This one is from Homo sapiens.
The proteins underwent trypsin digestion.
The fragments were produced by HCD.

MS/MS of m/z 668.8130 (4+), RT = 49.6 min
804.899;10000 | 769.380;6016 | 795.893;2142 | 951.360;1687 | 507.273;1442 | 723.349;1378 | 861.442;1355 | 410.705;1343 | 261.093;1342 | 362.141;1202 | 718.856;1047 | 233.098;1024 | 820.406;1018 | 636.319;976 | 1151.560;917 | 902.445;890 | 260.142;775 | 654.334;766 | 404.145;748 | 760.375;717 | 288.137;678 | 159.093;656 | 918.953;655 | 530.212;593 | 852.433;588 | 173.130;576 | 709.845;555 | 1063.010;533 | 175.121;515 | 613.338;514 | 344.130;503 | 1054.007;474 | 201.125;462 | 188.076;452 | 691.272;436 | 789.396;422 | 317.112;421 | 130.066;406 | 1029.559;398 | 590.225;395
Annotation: 175.121 -> y(1) | 507.273 -> y(4) | 636.319 -> y(5) | 723.349 -> y(6) | 820.406 -> y(7) | 410.705 -> y(7)++ | 1151.560 -> y(10) | 654.334 -> y(11)++ | 718.856 -> y(12)++ | 769.380 -> y(13)++ | 804.899 -> y(14)++ | 861.442 -> y(15)++ | 918.953 -> y(16)++ | 1063.010 -> y(19)++ | 261.093 -> b(2) | 362.141 -> b(3) | 951.360 -> b(8) | 709.845 -> y(12)-H2O++ | 760.375 -> y(13)-H2O++ | 795.893 -> y(14)-H2O++ | 852.433 -> y(15)-H2O++ | 1054.007 -> y(19)-H2O++ | 344.130 -> b(3)-H2O | 530.212 -> b(4)-H2O | 233.098 -> a(2) | 260.142 -> TW-CO internal | 288.137 -> TW internal | 317.112 -> SND internal | 404.145 -> SSND internal | 159.093 -> W immonium
Putative peptide: METWSSNDLATERPFSPSEANFR, 99%
Mods: none
Calculated mass: 2671.1973 Da
Mass error: +9.6 ppm
Explained intensity: 89%
Bond coverage: 15 of 22
Observed mass: 2671.223 Da
Residues the ladder does not order: M1-E2, S5-N7, P14-S16, A20-F22